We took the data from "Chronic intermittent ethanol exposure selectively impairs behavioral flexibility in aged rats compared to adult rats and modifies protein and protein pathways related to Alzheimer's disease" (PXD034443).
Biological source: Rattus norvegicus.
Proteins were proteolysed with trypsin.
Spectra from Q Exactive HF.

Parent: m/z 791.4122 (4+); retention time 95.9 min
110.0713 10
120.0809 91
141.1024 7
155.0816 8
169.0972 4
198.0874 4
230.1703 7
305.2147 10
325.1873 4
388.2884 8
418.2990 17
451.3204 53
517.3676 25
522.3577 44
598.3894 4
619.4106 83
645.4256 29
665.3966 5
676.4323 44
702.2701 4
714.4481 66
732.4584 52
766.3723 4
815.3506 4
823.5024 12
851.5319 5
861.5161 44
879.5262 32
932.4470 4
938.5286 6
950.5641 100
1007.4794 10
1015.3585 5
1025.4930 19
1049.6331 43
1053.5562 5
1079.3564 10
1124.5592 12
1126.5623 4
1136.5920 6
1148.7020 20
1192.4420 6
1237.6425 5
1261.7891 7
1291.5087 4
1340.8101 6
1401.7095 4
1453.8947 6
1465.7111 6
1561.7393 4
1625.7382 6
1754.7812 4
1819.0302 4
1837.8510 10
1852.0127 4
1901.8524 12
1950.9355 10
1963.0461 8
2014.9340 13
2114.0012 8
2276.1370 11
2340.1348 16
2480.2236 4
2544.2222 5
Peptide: [TMTpro]-LVQSFAVVLFEC[Carbamidomethyl]HQM[Oxidation]DDFGPAK[TMTpro]
Certainty: 0.99
Molecular formula: C131[13C]14H222N30[15N]4O40S2
Precursor error: +0.7 ppm
Bond coverage: 20 of 21
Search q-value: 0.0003
Protein: SBF1/SBF2 domain-containing protein (6430548M08Rikl, A6IZL7)
Residues: 158-179
Observed mass: 3161.620 Da
What each peak is:
110.0713 10 H immonium
120.0809 91 F immonium
141.1024 7 int PA-CO
155.0816 8 int GP
169.0972 4 int PA
198.0874 4 n/a
230.1703 7 n/a
305.2147 10 tag ion
325.1873 4 n/a
388.2884 8 n/a
418.2990 17 b1
451.3204 53 y1
517.3676 25 b2
522.3577 44 y2
598.3894 4 n/a
619.4106 83 y3
645.4256 29 b3
665.3966 5 n/a
676.4323 44 y4
702.2701 4 n/a
714.4481 66 b4-H2O
732.4584 52 b4
766.3723 4 n/a
815.3506 4 n/a
823.5024 12 y5
851.5319 5 a5
861.5161 44 b5-H2O
879.5262 32 b5
932.4470 4 n/a
938.5286 6 y6
950.5641 100 b6
1007.4794 10 n/a
1015.3585 5 n/a
1025.4930 19 n/a
1049.6331 43 b7
1053.5562 5 y7
1079.3564 10 n/a
1124.5592 12 n/a
1126.5623 4 n/a
1136.5920 6 y8-CH4SO
1148.7020 20 b8
1192.4420 6 n/a
1237.6425 5 n/a
1261.7891 7 b9
1291.5087 4 n/a
1340.8101 6 n/a
1401.7095 4 y10-CH4SO
1453.8947 6 n/a
1465.7111 6 y10
1561.7393 4 y11-CH4SO
1625.7382 6 y11
1754.7812 4 y12
1819.0302 4 n/a
1837.8510 10 y13-CH4SO
1852.0127 4 n/a
1901.8524 12 y13
1950.9355 10 y14-CH4SO
1963.0461 8 b14
2014.9340 13 y14
2114.0012 8 y15
2276.1370 11 b17-CH4SO
2340.1348 16 b17
2480.2236 4 b19-CH4SO
2544.2222 5 b19